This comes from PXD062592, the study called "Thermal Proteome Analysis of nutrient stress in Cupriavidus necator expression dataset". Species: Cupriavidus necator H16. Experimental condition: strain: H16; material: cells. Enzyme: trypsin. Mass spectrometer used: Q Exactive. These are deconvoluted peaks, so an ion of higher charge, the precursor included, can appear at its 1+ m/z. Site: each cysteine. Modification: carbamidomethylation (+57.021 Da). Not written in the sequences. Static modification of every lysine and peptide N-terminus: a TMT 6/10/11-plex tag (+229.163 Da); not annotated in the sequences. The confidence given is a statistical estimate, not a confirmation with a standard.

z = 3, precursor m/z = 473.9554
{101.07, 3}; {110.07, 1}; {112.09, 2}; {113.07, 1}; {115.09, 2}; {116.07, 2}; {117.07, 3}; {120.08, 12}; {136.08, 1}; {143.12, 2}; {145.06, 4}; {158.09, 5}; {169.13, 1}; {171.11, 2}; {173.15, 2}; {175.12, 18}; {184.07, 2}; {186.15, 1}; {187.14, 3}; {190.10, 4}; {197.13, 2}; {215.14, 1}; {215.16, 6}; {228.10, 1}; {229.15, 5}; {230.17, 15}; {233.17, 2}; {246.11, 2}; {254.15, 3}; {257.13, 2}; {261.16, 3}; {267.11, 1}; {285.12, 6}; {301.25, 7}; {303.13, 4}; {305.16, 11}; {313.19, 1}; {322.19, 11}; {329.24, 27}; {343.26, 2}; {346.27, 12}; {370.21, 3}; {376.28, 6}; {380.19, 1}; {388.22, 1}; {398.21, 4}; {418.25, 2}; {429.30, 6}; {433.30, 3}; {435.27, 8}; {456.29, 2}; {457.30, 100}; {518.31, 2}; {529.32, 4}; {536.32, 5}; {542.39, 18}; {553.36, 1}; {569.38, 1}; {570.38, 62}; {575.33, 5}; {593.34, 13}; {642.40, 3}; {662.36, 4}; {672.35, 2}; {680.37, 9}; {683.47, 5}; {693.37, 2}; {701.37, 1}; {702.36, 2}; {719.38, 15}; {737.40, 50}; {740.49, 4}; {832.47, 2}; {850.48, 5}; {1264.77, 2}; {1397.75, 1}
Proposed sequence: VQLLGSGTIFR (confidence 99%)
Molecular formula: C62[13C]4H111N16[15N]O17
Monoisotopic mass: 1418.8448 Da
Precursor error: -0.3 ppm
Protein match: Pyruvate dehydrogenase E1 component (pdhA, Q59097)
Taxon: Cupriavidus necator
Peak annotations: 457.30 b2, 570.38 b3, 737.40 y7, 329.24 b1, 175.12 y1, 542.39 a3, 719.38 y7-18, 230.17 whole tag, 593.34 y5, 120.08 Imm-F, 322.19 y2, 305.16 y2-17, 680.37 y6, 435.27 y3, 301.25 a1, 429.30 a2, 575.33 y5-18, 536.32 y4, 850.48 y8, 683.47 b4, 158.09 y1-17, 662.36 y6-18, 740.49 b5, 303.13 GSGT internal, 145.06 GS internal, 101.07 Imm-Q, 117.07 GS-28 internal, 187.14 TI-28 internal, 832.47 y8-18, 112.09 Imm-R-17, 246.11 SGT internal, 418.25 y3-17, 171.11 LG internal, 143.12 LG-28 internal, 518.31 y4-18, 197.13 TI-18 internal, 228.10 SGT-18 internal, 553.36 b3-17, 215.14 TI internal